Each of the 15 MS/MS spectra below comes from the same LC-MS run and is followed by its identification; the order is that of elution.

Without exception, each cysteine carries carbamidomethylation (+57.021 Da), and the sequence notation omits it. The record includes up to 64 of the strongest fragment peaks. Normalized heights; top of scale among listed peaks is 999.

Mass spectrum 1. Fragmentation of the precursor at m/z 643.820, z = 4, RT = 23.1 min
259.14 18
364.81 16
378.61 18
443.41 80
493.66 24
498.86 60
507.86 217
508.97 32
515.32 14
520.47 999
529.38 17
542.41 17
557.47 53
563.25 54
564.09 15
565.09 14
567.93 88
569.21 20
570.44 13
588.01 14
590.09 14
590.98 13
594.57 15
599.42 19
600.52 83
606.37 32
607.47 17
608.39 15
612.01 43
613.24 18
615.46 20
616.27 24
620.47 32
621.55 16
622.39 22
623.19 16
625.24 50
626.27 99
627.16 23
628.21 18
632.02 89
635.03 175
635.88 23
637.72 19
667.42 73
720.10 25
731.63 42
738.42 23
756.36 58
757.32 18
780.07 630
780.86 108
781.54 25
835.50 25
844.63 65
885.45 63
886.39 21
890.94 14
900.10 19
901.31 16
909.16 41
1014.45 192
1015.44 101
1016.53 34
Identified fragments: 443.41 [b8²⁺]; 507.86 [b9²⁺]; 520.47 [y13³⁺]; 567.93 [y9²⁺]; 600.52 [y15-H2O³⁺]; 620.47 [b11²⁺]; 625.24 [b6-H2O]; 626.27 [b6-NH3]; 627.16 [b6-NH3+i]; 632.02 [y10²⁺]; 667.42 [y11²⁺]; 731.63 [y12²⁺]; 738.42 [b7-H2O]; 756.36 [b7]; 757.32 [b7+i]; 780.07 [y13²⁺]; 835.50 [y14-H2O²⁺]; 844.63 [y14²⁺]; 885.45 [b8]; 886.39 [b8+i]; 909.16 [y15²⁺]; 1014.45 [b9]; 1015.44 [b9+i]
Top candidate: M[Oxidation]SHAVTIEEPQAQPQVSQTRYR
Probability correct: 0.90

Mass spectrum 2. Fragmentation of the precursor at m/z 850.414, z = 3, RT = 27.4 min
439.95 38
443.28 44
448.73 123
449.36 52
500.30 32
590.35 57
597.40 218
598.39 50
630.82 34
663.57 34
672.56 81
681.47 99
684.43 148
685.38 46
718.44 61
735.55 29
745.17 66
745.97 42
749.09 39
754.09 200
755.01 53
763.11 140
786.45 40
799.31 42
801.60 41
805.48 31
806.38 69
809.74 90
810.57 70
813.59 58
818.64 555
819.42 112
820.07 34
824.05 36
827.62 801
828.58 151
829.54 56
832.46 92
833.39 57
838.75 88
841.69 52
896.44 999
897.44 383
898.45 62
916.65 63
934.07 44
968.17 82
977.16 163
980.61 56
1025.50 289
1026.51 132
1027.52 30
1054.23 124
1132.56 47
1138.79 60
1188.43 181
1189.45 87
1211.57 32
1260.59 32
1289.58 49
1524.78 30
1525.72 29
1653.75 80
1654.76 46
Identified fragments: 443.28 [b4]; 448.73 [y8²⁺]; 500.30 [y4]; 590.35 [b5]; 597.40 [y5]; 598.39 [y5+i]; 630.82 [b11²⁺]; 672.56 [b12-H2O²⁺]; 681.47 [b12²⁺]; 684.43 [y6]; 685.38 [y6+i]; 718.44 [b6]; 754.09 [b13-H2O²⁺]; 763.11 [b13²⁺]; 799.31 [y7]; 818.64 [b14-H2O²⁺]; 824.05 [y14²⁺]; 827.62 [b14²⁺]; 896.44 [y8]; 897.44 [y8+i]; 916.65 [y16²⁺]; 968.17 [b17-H2O²⁺]; 977.16 [b17²⁺]; 980.61 [y17²⁺]; 1025.50 [y9]; 1026.51 [y9+i]; 1054.23 [y18²⁺]; 1132.56 [b10]; 1188.43 [y10 or b21²⁺]; 1260.59 [b11]; 1289.58 [y11]; 1524.78 [b13]; 1525.72 [b13+i]; 1653.75 [b14]; 1654.76 [b14+i]
Top candidate: KNTVFQQGTQQTYEPDSPPEVR
Probability correct: 0.99

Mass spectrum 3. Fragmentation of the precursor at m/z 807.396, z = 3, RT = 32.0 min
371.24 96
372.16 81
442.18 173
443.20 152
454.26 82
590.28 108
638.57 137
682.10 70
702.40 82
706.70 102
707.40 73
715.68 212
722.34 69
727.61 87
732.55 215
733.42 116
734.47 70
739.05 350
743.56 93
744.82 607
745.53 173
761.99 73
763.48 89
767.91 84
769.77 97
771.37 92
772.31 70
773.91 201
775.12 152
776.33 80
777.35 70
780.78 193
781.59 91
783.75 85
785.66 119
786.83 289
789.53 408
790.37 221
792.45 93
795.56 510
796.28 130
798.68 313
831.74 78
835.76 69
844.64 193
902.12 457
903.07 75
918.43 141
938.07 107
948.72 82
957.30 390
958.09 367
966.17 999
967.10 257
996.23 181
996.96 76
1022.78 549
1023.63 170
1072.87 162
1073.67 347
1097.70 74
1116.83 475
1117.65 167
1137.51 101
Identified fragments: 638.57 [y12²⁺]; 682.10 [y18³⁺]; 744.82 [y20³⁺]; 773.91 [y21³⁺]; 780.78 [y14²⁺]; 844.64 [y15²⁺]; 902.12 [y16²⁺]; 918.43 [y8]; 966.17 [y17²⁺]; 1022.78 [y18²⁺]; 1072.87 [b20²⁺ or y19²⁺]; 1116.83 [y20²⁺]; 1137.51 [b21²⁺]
Top candidate: TSSTIQDQFHSAAKNLQAESEK
Probability correct: 0.99

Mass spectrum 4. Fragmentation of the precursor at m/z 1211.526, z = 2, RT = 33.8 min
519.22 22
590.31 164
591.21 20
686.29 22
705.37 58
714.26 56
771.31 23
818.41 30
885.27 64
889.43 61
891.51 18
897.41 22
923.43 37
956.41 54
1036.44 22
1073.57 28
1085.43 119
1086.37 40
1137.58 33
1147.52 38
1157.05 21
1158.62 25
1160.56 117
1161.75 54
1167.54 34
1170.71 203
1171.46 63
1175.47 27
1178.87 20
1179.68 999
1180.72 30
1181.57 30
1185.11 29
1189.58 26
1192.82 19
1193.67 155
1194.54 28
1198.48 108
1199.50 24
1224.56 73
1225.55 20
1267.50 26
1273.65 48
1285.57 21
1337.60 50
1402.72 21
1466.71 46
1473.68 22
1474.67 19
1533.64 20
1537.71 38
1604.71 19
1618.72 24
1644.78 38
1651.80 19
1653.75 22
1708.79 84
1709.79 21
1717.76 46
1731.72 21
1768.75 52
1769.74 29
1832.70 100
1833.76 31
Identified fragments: 519.22 [y4]; 590.31 [y5]; 591.21 [y5+i]; 686.29 [a6]; 705.37 [y6]; 714.26 [b6]; 771.31 [b7]; 818.41 [y7]; 885.27 [b8]; 889.43 [y8]; 923.43 [y17²⁺]; 956.41 [b9]; 1036.44 [y9]; 1085.43 [b10]; 1086.37 [b10+i]; 1137.58 [y10]; 1198.48 [b11]; 1199.50 [b11+i]; 1224.56 [y11]; 1225.55 [y11+i]; 1267.50 [b12-H2O]; 1285.57 [b12]; 1337.60 [y12]; 1466.71 [y13]; 1533.64 [b14]; 1537.71 [y14]; 1604.71 [b15]; 1651.80 [y15]; 1708.79 [y16]; 1709.79 [y16+i]; 1717.76 [b16]; 1832.70 [b17]; 1833.76 [b17+i]
Top candidate: [Gln->pyro-Glu]-QFTGCHGNAEISTM[Oxidation]ALDANETR
Probability correct: 0.99

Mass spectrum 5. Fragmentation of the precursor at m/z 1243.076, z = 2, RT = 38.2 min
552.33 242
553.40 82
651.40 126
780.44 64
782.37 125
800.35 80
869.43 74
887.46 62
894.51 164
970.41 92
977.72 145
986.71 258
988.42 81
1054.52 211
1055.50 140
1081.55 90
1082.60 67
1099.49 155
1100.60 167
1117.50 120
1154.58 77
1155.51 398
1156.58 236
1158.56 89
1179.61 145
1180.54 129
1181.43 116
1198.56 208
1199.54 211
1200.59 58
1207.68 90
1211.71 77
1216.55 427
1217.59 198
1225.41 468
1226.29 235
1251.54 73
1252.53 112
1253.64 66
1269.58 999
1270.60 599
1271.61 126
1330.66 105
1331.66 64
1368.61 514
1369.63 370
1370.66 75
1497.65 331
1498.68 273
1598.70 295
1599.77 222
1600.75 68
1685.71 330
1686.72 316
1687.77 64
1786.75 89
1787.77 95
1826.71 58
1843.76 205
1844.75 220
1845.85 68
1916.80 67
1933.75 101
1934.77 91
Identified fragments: 552.33 [y4]; 553.40 [y4+i]; 651.40 [y5]; 780.44 [y6]; 782.37 [b8-H2O]; 800.35 [b8]; 869.43 [b9-H2O]; 887.46 [b9]; 894.51 [y7]; 970.41 [b10-H2O]; 986.71 [y17²⁺]; 988.42 [b10]; 1054.52 [y8]; 1055.50 [y8+i]; 1099.49 [b11-H2O]; 1100.60 [y19²⁺]; 1117.50 [b11]; 1155.51 [y9]; 1156.58 [y9+i]; 1198.56 [b12-H2O]; 1199.54 [b12-NH3]; 1200.59 [b12-NH3+i]; 1216.55 [b12]; 1217.59 [b12+i]; 1251.54 [y10-H2O]; 1252.53 [y10-NH3]; 1253.64 [y10-NH3+i]; 1269.58 [y10]; 1270.60 [y10+i]; 1330.66 [b13]; 1331.66 [b13+i]; 1368.61 [y11]; 1369.63 [y11+i]; 1497.65 [y12]; 1498.68 [y12+i]; 1598.70 [y13]; 1599.77 [y13+i]; 1685.71 [y14]; 1686.72 [y14+i]; 1786.75 [y15]; 1787.77 [y15+i]; 1826.71 [y16-NH3]; 1843.76 [y16]; 1844.75 [y16+i]; 1916.80 [b18-NH3]; 1933.75 [b18]; 1934.77 [b18+i]
Top candidate: GLDLDQGTSTEVNTCNEVYELK
Probability correct: 0.99

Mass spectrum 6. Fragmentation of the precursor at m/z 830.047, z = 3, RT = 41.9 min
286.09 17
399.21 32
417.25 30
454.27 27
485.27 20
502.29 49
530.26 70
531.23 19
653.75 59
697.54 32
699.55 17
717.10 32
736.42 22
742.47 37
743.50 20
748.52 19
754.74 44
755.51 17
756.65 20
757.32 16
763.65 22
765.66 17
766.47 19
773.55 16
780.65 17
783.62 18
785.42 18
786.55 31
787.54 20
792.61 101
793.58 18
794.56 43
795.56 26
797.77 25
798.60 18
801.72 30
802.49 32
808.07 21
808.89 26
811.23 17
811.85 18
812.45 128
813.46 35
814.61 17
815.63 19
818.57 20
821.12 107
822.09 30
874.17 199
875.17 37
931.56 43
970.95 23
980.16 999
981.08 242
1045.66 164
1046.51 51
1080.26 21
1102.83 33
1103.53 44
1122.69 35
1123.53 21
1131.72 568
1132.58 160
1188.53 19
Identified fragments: 399.21 [b4]; 530.26 [b5]; 531.23 [b5+i]; 736.42 [y6]; 742.47 [b7]; 743.50 [b7+i]; 792.61 [y21³⁺]; 874.17 [y15²⁺]; 931.56 [y16²⁺]; 980.16 [y17²⁺]; 1045.66 [y18²⁺]; 1103.53 [y9]; 1131.72 [y20²⁺]
Top candidate: ILGDMPDPTQFGIHDDTMEAER
Probability correct: 0.90

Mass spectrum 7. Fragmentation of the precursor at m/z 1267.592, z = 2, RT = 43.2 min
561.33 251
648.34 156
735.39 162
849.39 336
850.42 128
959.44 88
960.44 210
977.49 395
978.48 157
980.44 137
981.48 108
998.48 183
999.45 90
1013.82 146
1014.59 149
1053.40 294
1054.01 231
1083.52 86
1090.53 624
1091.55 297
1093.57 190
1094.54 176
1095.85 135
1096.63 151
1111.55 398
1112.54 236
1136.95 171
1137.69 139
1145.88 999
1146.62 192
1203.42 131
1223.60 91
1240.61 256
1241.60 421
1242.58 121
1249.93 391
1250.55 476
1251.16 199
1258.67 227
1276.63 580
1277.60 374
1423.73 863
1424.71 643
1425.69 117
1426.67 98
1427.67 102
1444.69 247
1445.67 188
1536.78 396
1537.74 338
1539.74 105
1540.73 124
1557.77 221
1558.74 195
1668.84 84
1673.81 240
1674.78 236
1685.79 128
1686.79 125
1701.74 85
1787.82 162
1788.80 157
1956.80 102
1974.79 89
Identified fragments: 561.33 [y5]; 648.34 [y6]; 735.39 [y7]; 849.39 [y8]; 850.42 [y8+i]; 959.44 [y9-H2O]; 960.44 [y9-NH3]; 977.49 [y9]; 978.48 [y9+i]; 980.44 [b8-H2O]; 998.48 [b8]; 999.45 [b8+i]; 1083.52 [a9]; 1090.53 [y10]; 1091.55 [y10+i]; 1093.57 [b9-H2O]; 1111.55 [b9]; 1112.54 [b9+i]; 1145.88 [y19²⁺]; 1240.61 [b10-H2O]; 1241.60 [b10-NH3]; 1242.58 [b10-NH3+i]; 1276.63 [y11]; 1277.60 [y11+i]; 1423.73 [y12]; 1424.71 [y12+i]; 1427.67 [b11-NH3]; 1444.69 [b11]; 1445.67 [b11+i]; 1536.78 [y13]; 1537.74 [y13+i]; 1539.74 [b12-H2O]; 1540.73 [b12-NH3]; 1557.77 [b12]; 1558.74 [b12+i]; 1668.84 [b13-NH3]; 1673.81 [y14]; 1674.78 [y14+i]; 1685.79 [b13]; 1686.79 [b13+i]; 1787.82 [y15]; 1788.80 [y15+i]
Top candidate: EDVFQQNHLFWLQNSSPSSDR
Probability correct: 0.99

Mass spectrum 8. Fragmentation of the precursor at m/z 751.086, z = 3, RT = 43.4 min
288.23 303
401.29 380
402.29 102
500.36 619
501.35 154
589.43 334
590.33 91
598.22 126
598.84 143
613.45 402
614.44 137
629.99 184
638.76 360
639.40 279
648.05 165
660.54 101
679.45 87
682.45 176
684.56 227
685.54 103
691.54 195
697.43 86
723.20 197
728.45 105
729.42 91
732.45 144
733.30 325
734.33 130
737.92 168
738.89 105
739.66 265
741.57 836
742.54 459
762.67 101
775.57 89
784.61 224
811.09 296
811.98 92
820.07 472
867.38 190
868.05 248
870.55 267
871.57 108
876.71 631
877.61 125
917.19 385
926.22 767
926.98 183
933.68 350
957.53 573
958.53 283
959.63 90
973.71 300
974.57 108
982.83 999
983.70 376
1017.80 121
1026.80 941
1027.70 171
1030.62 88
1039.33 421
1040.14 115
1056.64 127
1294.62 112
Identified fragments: 288.23 [y2]; 401.29 [y3]; 402.29 [y3+i]; 500.36 [y4]; 501.35 [y4+i]; 589.43 [b12-H2O²⁺ or y17³⁺]; 598.22 [b12²⁺ or b6-NH3]; 613.45 [y5]; 614.44 [y5+i]; 648.05 [b13²⁺]; 684.56 [y6]; 685.54 [y6+i]; 691.54 [b14²⁺]; 728.45 [b7]; 741.57 [y7]; 742.54 [y7+i]; 762.67 [y15²⁺]; 775.57 [b16-H2O²⁺]; 784.61 [b16²⁺]; 811.09 [b17-H2O²⁺]; 820.07 [b17²⁺]; 870.55 [y8]; 871.57 [y8+i]; 876.71 [b18²⁺]; 917.19 [b19-H2O²⁺]; 926.22 [b19²⁺]; 933.68 [y18²⁺]; 957.53 [y9]; 958.53 [y9+i]; 973.71 [b20-H2O²⁺]; 982.83 [b20²⁺ or y19²⁺]; 1026.80 [y20²⁺]; 1039.33 [b21²⁺]; 1056.64 [y10]; 1294.62 [b13]
Top candidate: AQSVTQLGSHVSVSEGALVLLR
Probability correct: 0.99

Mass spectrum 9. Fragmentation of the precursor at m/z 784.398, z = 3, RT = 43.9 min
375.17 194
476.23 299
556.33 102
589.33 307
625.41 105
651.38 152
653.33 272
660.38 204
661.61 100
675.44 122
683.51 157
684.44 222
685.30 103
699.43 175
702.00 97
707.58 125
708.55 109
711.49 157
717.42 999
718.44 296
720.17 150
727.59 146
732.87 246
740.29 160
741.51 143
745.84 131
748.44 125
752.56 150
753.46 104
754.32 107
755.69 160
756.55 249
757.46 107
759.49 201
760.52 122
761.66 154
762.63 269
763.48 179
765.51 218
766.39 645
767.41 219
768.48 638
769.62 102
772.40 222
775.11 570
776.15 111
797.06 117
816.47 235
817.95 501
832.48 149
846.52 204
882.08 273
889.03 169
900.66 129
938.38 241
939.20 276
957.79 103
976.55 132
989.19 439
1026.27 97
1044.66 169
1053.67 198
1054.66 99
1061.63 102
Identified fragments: 375.17 [y3]; 476.23 [y4]; 589.33 [y5]; 660.38 [y6]; 675.44 [b12²⁺]; 699.43 [y7-H2O]; 717.42 [y7]; 718.44 [y7+i]; 732.87 [b13²⁺]; 768.48 [b14²⁺]; 816.47 [y8]; 817.95 [b15²⁺]; 846.52 [b16²⁺]; 882.08 [b17²⁺]; 938.38 [b18²⁺]; 976.55 [b9]; 989.19 [b19²⁺]; 1053.67 [b20²⁺]
Top candidate: LLLEHEAAVDEEDAVGALTEAR
Probability correct: 0.90

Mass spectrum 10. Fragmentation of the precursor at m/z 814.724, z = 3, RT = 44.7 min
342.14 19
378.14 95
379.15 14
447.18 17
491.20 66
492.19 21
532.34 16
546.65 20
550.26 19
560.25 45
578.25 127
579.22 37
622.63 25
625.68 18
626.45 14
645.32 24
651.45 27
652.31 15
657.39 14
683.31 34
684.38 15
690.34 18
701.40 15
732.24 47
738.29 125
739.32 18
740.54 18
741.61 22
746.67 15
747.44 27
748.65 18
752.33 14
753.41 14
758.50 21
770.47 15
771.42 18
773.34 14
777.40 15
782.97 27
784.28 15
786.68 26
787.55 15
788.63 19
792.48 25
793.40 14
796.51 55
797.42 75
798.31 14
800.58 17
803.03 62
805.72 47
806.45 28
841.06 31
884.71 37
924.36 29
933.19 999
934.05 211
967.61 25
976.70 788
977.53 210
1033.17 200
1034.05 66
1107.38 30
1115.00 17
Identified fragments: 378.14 [b3]; 379.15 [b3+i]; 491.20 [b4]; 492.19 [b4+i]; 560.25 [b5-H2O]; 578.25 [b5]; 579.22 [b5+i]; 841.06 [y15²⁺]; 884.71 [y16²⁺]; 933.19 [y17²⁺]; 976.70 [y18²⁺]; 1033.17 [y19²⁺]
Top candidate: DDFLSPSGMIEGTPQLHANAWR
Probability correct: 0.90

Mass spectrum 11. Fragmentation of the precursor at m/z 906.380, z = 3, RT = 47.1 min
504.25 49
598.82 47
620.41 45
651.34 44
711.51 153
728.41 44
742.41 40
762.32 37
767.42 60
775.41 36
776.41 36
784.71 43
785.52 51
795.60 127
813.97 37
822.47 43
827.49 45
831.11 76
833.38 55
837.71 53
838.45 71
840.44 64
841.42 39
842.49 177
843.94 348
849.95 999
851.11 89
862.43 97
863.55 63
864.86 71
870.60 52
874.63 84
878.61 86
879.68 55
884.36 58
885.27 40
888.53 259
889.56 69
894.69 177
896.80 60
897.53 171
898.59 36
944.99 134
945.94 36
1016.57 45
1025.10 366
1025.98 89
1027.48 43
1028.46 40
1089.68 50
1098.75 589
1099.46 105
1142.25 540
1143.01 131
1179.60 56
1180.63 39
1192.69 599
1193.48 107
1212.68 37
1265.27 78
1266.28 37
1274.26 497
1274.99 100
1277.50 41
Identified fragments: 504.25 [b5-H2O]; 651.34 [b6-H2O]; 711.51 [y11²⁺]; 776.41 [y6]; 795.60 [y18³⁺]; 849.95 [y19³⁺]; 864.86 [y13²⁺]; 944.99 [y14²⁺]; 1025.10 [y15²⁺]; 1098.75 [y16²⁺]; 1142.25 [y17²⁺]; 1192.69 [y18²⁺]; 1212.68 [b19²⁺]; 1274.26 [y19²⁺]
Top candidate: AVYTSFCCCFPQSWFDTHEFK
Probability correct: 0.99

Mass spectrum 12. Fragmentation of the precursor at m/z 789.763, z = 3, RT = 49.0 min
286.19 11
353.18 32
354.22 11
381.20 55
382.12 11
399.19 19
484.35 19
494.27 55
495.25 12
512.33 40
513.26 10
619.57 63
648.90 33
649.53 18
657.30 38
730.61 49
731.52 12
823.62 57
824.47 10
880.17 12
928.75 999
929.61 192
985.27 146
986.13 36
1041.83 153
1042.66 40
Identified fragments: 286.19 [b3]; 381.20 [b4-H2O]; 382.12 [b4-H2O+i]; 399.19 [b4]; 494.27 [b5-H2O]; 495.25 [b5-H2O+i]; 512.33 [b5]; 513.26 [b5+i]; 619.57 [y16³⁺]; 648.90 [y12²⁺]; 657.30 [y17³⁺]; 730.61 [y13²⁺]; 823.62 [y14²⁺]; 928.75 [y16²⁺]; 985.27 [y17²⁺]; 1041.83 [y18²⁺]
Top candidate: EGVILPIWYPENPSLGDKIAR
Probability correct: 0.90

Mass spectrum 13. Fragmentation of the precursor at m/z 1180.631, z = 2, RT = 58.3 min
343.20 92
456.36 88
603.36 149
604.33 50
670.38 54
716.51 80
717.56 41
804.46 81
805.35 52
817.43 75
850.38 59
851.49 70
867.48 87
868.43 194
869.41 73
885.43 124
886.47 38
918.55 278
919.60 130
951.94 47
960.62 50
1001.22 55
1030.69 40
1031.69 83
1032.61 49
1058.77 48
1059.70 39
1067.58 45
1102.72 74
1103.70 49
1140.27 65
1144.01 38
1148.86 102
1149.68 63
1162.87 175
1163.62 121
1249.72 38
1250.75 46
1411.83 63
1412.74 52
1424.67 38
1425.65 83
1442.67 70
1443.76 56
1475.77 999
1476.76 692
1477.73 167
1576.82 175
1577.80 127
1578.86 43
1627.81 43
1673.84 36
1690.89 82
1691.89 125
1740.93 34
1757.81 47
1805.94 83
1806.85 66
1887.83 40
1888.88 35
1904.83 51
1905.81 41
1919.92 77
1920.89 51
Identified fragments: 343.20 [y3]; 456.36 [y4]; 603.36 [y5]; 604.33 [y5+i]; 670.38 [b6]; 716.51 [y6]; 717.56 [y6+i]; 817.43 [y7]; 867.48 [b8-H2O]; 868.43 [b8-NH3]; 869.41 [b8-NH3+i]; 885.43 [b8]; 886.47 [b8+i]; 918.55 [y8]; 919.60 [y8+i]; 960.62 [y17²⁺]; 1031.69 [y9]; 1032.61 [y9+i]; 1067.58 [y19²⁺]; 1102.72 [y10]; 1103.70 [y10+i]; 1249.72 [y11]; 1424.67 [b13-H2O]; 1425.65 [b13-NH3]; 1442.67 [b13]; 1443.76 [b13+i]; 1475.77 [y13]; 1476.76 [y13+i]; 1576.82 [y14]; 1577.80 [y14+i]; 1627.81 [b15-NH3]; 1673.84 [y15-NH3]; 1690.89 [y15]; 1740.93 [b16-NH3]; 1757.81 [b16]; 1805.94 [y16]; 1806.85 [y16+i]; 1887.83 [b17-NH3]; 1888.88 [b17-NH3+i]; 1904.83 [b17]; 1905.81 [b17+i]; 1919.92 [y17]; 1920.89 [y17+i]
Top candidate: LLDVNDNTPEM[Oxidation]AITTLFLPVK
Probability correct: 0.99

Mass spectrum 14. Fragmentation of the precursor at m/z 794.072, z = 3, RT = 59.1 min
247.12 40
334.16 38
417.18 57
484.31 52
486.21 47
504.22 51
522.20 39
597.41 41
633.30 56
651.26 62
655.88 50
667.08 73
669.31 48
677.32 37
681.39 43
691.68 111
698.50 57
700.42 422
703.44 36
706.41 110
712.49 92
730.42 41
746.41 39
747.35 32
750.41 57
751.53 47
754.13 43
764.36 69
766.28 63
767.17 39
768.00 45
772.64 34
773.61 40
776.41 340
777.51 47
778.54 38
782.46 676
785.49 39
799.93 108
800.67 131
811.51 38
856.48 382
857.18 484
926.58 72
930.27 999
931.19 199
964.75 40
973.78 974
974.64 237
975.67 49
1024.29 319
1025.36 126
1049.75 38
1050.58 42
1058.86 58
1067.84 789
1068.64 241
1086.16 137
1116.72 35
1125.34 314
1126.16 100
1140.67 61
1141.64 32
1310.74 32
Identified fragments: 247.12 [b2]; 334.16 [b3]; 417.18 [b4-H2O]; 484.31 [y4]; 504.22 [b5-H2O]; 522.20 [b5]; 597.41 [y5]; 651.26 [b6-H2O]; 669.31 [b6]; 681.39 [y6-NH3]; 698.50 [y6]; 712.49 [y19³⁺]; 764.36 [b7-H2O]; 776.41 [b14-H2O²⁺]; 782.46 [b7]; 785.49 [b14²⁺]; 799.93 [y14²⁺]; 811.51 [y7]; 856.48 [y15²⁺]; 926.58 [y8]; 930.27 [y16²⁺]; 973.78 [y17²⁺]; 1024.29 [y18²⁺]; 1067.84 [y19²⁺]; 1125.34 [y20²⁺]; 1140.67 [y10]; 1141.64 [y10+i]
Top candidate: MDSTSFLPTFLDVDLTISHIK
Probability correct: 0.99

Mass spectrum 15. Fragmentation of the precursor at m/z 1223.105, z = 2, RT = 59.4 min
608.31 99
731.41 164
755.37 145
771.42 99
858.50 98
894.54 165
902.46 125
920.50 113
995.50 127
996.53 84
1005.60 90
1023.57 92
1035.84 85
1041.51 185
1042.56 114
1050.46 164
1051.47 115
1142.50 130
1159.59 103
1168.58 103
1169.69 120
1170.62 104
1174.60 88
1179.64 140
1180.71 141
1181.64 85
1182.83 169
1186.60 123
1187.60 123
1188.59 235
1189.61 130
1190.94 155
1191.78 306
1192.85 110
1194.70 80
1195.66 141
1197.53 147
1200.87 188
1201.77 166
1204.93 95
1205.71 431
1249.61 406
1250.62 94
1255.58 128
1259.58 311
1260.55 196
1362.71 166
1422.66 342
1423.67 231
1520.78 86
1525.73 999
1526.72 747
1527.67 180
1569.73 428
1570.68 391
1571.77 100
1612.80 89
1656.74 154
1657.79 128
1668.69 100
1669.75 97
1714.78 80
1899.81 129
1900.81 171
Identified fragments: 731.41 [y7]; 858.50 [b9-H2O]; 894.54 [y8]; 995.50 [a10]; 1005.60 [b10-H2O]; 1023.57 [b10]; 1041.51 [y9]; 1042.56 [y9+i]; 1168.58 [b11-H2O]; 1186.60 [b11]; 1188.59 [y10]; 1189.61 [y10+i]; 1259.58 [y11]; 1260.55 [y11+i]; 1422.66 [y12]; 1423.67 [y12+i]; 1569.73 [y13]; 1570.68 [y13+i]; 1668.69 [y14]; 1669.75 [y14+i]; 1714.78 [b15]; 1899.81 [y17]; 1900.81 [y17+i]
Top candidate: YVLAVGSSVFYAM[Oxidation]FYGDLAEVK
Probability correct: 0.90

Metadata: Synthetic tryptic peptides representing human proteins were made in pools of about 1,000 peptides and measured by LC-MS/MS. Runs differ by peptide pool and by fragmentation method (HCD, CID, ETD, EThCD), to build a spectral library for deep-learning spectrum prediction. Sample details: run type: standard; material: synthetic tryptic peptide pool. MS2 spectra: CID, acquired on Orbitrap Fusion ETD. Fragment tolerance: 0.5 m/z. The peptides are synthetic standards.